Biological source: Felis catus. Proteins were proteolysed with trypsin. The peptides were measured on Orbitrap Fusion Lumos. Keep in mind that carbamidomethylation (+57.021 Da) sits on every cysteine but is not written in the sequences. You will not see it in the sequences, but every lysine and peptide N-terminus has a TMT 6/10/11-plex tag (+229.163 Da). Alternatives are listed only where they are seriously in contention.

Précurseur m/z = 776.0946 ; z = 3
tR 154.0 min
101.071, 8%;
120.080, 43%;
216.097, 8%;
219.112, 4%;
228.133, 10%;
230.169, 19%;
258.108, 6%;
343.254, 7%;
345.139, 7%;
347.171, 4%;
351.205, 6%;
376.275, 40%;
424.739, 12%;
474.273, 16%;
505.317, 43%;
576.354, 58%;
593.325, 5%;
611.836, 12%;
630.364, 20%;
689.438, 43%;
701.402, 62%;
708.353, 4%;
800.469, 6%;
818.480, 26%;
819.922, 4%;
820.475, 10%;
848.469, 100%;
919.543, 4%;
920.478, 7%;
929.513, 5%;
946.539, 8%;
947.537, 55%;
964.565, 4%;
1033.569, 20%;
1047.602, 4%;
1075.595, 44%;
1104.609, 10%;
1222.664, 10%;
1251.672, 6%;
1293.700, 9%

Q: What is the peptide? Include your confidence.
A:
1) ITGEAFVQFASQELAEK	0.99

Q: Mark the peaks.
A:
376.275  y1+
505.317  y2+
576.354  y3+
689.438  y4+
818.480  y5+
946.539  y6+
1033.569  y7+
1104.609  y8+
1251.672  y9+
343.254  b1+
630.364  b4+
701.402  b5+
848.469  b6+
947.537  b7+
1075.595  b8+
1222.664  b9+
1293.700  b10+
800.469  y5-H2O+
820.475  a6+
919.543  a7+
1047.602  a8+
216.097  internal SQ
219.112  internal AF
228.133  internal VQ
258.108  internal QE
345.139  internal SQE
347.171  internal QFA
101.071  imm. Q
120.080  imm. F
230.169  intact tag

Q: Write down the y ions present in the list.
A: y1, y2, y3, y4, y5, y6, y7, y8 and y9.

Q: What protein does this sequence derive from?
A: RRM domain-containing protein (HNRNPF, A0ABI7WIR5), residues 151 to 167.

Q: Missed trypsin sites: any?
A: There are none.